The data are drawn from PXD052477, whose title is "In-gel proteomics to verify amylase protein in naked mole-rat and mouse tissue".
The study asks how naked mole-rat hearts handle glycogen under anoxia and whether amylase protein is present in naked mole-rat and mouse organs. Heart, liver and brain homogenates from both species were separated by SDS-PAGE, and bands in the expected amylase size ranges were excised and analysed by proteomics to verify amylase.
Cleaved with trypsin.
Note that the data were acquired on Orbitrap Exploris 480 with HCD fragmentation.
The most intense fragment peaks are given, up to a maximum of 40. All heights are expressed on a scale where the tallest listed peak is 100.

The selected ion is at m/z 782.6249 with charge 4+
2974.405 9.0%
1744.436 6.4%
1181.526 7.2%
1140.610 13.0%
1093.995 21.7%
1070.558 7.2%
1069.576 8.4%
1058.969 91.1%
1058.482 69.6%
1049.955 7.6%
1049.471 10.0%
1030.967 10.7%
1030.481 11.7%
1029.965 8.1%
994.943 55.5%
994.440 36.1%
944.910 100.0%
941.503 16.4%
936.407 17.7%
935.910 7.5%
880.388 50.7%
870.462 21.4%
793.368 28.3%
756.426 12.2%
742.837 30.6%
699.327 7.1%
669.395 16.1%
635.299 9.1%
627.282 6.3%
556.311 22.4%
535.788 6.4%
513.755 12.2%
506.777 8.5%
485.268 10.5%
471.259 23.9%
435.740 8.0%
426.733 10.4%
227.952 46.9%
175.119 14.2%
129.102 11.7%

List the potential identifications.
KVEGAALSNAAGAVEC(pam)TSQAGDRGSVSSYDR, probability 90%

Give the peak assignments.
175.119 y1
426.733 b9-H2O++
435.740 b9++
471.259 b10++
485.268 b5
506.777 b11++
513.755 y9++
556.311 b6
627.282 y5
635.299 y12++
669.395 b7
699.327 y13++
742.837 y14++
756.426 b8
793.368 y15++
870.462 b9
880.388 y16++
935.910 y17-H2O++
936.407 y17-NH3++
941.503 b10
944.910 y17++
994.440 y18++
994.943 y18++ isotope
1029.965 y19++
1049.471 y20-H2O++
1049.955 y20-NH3++
1058.482 y20++
1069.576 b12
1093.995 y21++
1140.610 b13
1181.526 y11-NH3

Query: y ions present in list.
y1, y5, y9, y12, y13, y14, y15, y16, y17, y18, y19, y20 and y21.

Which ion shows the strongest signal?
The ion y17++ accounts for m/z 944.910: the last 17 residues (ECTSQAGDRGSVSSYDR), charge 2+.

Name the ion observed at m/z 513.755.
m/z 513.755 is due to y9++, that is, the last 9 residues (RGSVSSYDR), charge 2+.